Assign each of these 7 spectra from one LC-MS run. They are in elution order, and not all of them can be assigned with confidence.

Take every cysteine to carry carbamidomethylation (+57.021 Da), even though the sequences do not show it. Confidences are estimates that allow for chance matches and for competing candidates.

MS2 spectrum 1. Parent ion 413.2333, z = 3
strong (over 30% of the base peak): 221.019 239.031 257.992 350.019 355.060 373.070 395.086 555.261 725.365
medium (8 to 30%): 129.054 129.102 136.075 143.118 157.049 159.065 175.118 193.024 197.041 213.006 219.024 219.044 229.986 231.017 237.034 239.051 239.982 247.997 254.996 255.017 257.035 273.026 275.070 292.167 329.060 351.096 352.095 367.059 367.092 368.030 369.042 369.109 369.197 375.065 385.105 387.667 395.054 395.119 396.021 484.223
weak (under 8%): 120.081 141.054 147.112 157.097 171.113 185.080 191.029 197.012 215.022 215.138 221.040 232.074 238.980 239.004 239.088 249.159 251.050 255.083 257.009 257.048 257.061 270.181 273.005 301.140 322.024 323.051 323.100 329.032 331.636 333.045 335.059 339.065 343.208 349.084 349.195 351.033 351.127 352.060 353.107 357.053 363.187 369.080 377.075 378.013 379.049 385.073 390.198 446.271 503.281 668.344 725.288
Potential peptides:
1) SAVRVGIADGHR - good
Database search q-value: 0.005; Residues whose order the peaks leave open: S1-V5, G10-H11
Peak annotations:
175.118 y1
369.197 y3
484.223 y4
555.261 y5
668.344 y6
725.365 y7
363.187 y7++

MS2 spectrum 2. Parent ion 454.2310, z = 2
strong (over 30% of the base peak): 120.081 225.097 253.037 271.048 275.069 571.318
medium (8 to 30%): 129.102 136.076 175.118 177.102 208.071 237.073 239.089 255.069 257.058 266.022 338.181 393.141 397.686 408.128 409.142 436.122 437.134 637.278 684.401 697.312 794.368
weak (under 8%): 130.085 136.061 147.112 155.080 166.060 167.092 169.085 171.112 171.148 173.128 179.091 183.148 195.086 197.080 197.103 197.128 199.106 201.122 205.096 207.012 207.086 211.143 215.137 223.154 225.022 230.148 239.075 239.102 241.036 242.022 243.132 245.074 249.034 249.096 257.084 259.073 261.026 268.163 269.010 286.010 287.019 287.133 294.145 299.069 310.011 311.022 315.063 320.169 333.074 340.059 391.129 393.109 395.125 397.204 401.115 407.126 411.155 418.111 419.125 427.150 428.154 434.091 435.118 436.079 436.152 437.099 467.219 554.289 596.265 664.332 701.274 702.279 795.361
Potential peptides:
1) LPTEYER - good
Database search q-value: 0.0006; Residues whose order the peaks leave open: Y5-E6
Peak annotations:
175.118 y1
467.219 y3
596.265 y4
697.312 y5
794.368 y6
397.686 y6++
211.143 b2
287.133 y2-NH3
183.148 a2
136.076 Y immonium

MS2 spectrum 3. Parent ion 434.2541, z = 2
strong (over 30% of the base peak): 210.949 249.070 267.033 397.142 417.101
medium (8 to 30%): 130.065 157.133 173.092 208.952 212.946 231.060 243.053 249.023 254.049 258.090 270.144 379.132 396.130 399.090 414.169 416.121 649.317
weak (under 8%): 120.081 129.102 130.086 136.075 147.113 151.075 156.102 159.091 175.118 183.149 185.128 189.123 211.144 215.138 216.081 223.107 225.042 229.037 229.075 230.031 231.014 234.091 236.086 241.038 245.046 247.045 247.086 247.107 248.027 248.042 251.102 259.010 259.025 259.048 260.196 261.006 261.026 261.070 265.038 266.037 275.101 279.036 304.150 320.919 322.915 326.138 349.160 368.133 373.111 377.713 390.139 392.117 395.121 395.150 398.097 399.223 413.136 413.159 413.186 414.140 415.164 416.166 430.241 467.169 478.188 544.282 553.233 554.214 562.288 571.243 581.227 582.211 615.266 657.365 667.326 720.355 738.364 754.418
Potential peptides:
1) IPINPASR - good
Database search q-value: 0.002; Residues whose order the peaks leave open: P5-S7
Peak annotations:
175.118 y1
430.241 y4
544.282 y5
657.365 y6
754.418 y7
377.713 y7++
211.144 b2
183.149 a2

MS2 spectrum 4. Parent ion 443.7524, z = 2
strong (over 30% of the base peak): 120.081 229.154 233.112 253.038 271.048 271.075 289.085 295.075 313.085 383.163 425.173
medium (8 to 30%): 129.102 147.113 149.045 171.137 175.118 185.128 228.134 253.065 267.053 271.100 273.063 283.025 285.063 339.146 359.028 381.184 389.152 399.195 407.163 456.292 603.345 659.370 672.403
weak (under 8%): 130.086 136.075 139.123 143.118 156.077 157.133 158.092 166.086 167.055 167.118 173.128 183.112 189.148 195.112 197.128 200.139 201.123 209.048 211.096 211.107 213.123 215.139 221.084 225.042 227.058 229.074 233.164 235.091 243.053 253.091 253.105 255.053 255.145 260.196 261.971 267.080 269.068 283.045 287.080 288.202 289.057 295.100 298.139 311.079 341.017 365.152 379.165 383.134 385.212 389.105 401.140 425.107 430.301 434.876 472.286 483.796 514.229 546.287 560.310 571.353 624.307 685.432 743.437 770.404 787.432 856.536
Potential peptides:
1) VQLEELR - good
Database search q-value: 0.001; Residues whose order the peaks leave open: none
Peak annotations:
175.118 y1
288.202 y2
546.287 y4
659.370 y5
787.432 y6
228.134 b2
158.092 y1-NH3
770.404 y6-NH3
385.212 y6-H2O++
211.107 b2-NH3
200.139 a2

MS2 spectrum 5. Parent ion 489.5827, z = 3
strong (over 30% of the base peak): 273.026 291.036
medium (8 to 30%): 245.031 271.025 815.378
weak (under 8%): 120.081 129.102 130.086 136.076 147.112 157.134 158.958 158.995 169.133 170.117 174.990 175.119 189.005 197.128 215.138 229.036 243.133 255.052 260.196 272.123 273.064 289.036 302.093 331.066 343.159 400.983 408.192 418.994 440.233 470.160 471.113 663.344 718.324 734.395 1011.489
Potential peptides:
1) GDVALPVPYDHQR - good
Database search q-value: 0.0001; Residues whose order the peaks leave open: G1-V3, P6-V7, Y9-D10, H11-Q12
Peak annotations:
175.119 y1
440.233 y3
718.324 y5
815.378 y6
408.192 y6++
1011.489 y8
272.123 b3
343.159 b4
136.076 Y immonium

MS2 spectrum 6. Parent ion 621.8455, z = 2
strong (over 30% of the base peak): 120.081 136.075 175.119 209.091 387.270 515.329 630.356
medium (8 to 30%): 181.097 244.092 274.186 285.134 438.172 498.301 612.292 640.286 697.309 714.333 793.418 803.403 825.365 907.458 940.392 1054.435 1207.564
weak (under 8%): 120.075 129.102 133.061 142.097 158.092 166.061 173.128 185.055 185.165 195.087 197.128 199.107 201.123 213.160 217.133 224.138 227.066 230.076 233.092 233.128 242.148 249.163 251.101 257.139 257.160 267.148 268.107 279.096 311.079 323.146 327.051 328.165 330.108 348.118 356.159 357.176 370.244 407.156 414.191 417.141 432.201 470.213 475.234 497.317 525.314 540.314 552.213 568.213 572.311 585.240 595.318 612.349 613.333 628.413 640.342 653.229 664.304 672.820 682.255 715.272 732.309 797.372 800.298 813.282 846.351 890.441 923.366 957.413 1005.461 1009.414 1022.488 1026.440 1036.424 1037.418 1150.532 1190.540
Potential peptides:
1) QKLQDLNDLR - fair
Peak annotations:
175.119 y1
630.356 y5
257.160 b2
370.244 b3
498.301 b4
613.333 b5
158.092 y1-NH3
612.349 y5-H2O
595.318 b5-H2O
Probably co-isolated: EPFFHGQDNYDQLVR, charge 3, m/z 622.29; its peaks: y2 274.186, y3 387.270, y4 515.329, y6 793.418, y7 907.458, y8 1022.488, y10 1207.564

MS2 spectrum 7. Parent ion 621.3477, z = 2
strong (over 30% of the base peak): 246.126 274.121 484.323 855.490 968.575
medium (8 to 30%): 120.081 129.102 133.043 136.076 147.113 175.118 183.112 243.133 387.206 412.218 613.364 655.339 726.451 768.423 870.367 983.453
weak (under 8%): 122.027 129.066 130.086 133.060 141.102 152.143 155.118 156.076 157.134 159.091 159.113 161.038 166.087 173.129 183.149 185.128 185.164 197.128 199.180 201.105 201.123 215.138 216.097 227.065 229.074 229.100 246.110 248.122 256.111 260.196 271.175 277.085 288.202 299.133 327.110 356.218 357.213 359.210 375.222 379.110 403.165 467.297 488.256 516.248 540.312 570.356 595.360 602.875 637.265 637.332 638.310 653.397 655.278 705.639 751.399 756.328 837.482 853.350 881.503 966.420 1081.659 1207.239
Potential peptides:
1) CLIELEPVLR - firm
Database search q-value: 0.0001; Residues whose order the peaks leave open: P7-V8
Peak annotations:
175.118 y1
288.202 y2
484.323 y4
613.364 y5
726.451 y6
855.490 y7
968.575 y8
1081.659 y9
274.121 b2
387.206 b3
516.248 b4
271.175 y2-NH3
467.297 y4-NH3
595.360 y5-H2O
837.482 y7-H2O
256.111 b2-H2O
133.043 a1
246.126 a2
359.210 a3
488.256 a4
197.128 internal PV
215.138 internal IE-CO
243.133 internal IE
356.218 internal LIE

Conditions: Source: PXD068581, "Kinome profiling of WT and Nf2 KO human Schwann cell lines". The sample under study is from Homo sapiens. Recorded for this sample: strain: hTERT ipn02.3 2lambda Schwann cell line; material: cultured Schwann cells; genotype: NF2 knockout; clone: NF2 knockout clone 3; medium: DMEM with 10% fetal bovine serum; extract: multiplexed kinase inhibitor bead (MIB) enrichment. The digest was prepared with trypsin. MS instrument: Q Exactive HF | fragmentation: HCD.